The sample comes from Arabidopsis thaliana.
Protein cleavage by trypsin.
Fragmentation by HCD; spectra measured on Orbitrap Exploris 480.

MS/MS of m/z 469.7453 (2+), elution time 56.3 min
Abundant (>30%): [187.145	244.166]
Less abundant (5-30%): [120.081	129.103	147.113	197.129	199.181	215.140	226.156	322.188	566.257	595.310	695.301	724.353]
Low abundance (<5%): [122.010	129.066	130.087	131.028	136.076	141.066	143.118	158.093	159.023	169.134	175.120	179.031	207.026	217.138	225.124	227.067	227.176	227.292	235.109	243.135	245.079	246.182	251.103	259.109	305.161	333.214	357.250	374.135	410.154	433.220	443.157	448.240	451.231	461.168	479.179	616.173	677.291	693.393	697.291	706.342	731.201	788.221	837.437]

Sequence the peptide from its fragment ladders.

For precursor m/z 469.7453 and charge 2+: neutral mass 937.476 Da.

y ladder, read from the C-terminal end, beginning with water plus a proton (19.018):
y1 147.113: +128.095 = K
y2 246.182: +99.069 = V
y3 333.214: +87.032 = S
y4 448.240: +115.026 = D
y5 595.310: +147.070 = F
y6 724.353: +129.043 = E
y7 837.437: +113.084 = L/I
Between the last y ion and the whole peptide (MH+): 101.05 = T

Peptide matched to the spectrum: TLEFDSVK, computed mass 937.476 Da. Telling L from I takes more than these masses.

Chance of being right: 99%
Assignments:
mz,ion
120.08,immonium F
129.10,y(1)-H2O
130.09,y(1)-NH3
147.11,y(1)
187.15,a(2)
197.13,b(2)-H2O
215.14,b(2)
246.18,y(2)
333.21,y(3)
448.24,y(4)
479.18,internal EFDS
595.31,y(5)
706.34,y(6)-H2O
724.35,y(6)
837.44,y(7)